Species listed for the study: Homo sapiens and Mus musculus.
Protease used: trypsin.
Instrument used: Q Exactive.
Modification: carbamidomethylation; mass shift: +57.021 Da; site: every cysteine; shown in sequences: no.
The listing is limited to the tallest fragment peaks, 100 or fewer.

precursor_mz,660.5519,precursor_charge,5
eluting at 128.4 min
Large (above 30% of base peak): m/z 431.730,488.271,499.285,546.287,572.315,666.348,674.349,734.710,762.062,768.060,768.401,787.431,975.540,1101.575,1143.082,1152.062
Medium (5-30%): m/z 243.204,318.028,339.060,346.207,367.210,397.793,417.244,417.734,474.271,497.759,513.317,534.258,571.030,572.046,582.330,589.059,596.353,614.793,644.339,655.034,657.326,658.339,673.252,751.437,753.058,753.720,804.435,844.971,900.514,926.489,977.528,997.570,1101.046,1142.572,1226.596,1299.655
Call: RTPLQHELPAWSERPPTFGTPLLQEAQAK (99%)
Modified residues: none; Theoretical neutral mass: 3297.7258 Da; Error: -0.8 ppm; Bonds covered: 14 of 28; Measured neutral mass: 3297.723 Da; Stretches of unproven order: R1-Q5, P9-A10, W11-T17, F18-G19, Q27-K29
Interpreted peaks: {"b8++": 488.27, "b7++": 431.73, "y6+": 674.35, "y7+": 787.43, "y9++": 499.29, "b20+++ M+1": 768.40, "b17+++": 666.35, "b20-NH3++": 1143.08, "y5+": 546.29, "b8+": 975.54, "b20+++": 768.06, "b10++": 572.32, "y6-NH3+": 657.33, "y4+": 417.24, "y8+": 900.51, "b19++": 1101.05, "b6++": 367.21, "y9+": 997.57, "b20-H2O++": 1142.57, "b5+": 596.35, "y3+": 346.21}